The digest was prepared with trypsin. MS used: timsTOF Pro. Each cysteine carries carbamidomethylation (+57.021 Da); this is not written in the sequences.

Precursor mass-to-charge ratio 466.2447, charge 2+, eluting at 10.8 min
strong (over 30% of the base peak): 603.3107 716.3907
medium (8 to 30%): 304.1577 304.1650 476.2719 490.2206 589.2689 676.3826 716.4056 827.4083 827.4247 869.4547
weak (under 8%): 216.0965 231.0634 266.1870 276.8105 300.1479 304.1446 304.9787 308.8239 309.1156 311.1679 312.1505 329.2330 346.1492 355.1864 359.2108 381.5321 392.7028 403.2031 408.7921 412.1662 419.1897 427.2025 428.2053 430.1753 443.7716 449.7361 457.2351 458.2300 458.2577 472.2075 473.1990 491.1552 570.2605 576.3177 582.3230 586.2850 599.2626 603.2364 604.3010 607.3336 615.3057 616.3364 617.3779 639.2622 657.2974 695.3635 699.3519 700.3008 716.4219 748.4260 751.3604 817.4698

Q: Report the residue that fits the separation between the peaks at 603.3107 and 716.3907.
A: gap=113.0800; residue=leucine or isoleucine (L/I); residue mass=113.0841

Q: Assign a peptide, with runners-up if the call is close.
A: NTLLADER
Confidence: 99%

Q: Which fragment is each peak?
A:
| m/z | ion |
|---|---|
| 216.0965 | b2 |
| 304.1650 | y2 |
| 311.1679 | b3-H2O |
| 312.1505 | b3-NH3 |
| 419.1897 | y3 |
| 457.2351 | precursor-H2O 2+ |
| 472.2075 | y4-H2O |
| 473.1990 | y4-NH3 |
| 490.2206 | y4 |
| 586.2850 | y5-NH3 |
| 603.3107 | y5 |
| 716.3907 | y6 |

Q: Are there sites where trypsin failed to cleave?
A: Missed sites: 0.

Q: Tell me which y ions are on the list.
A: y2, y3, y4, y5 and y6.

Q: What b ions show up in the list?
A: b2.

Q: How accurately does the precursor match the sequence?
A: Calculated m/z: 466.2458; error: -2.4 ppm.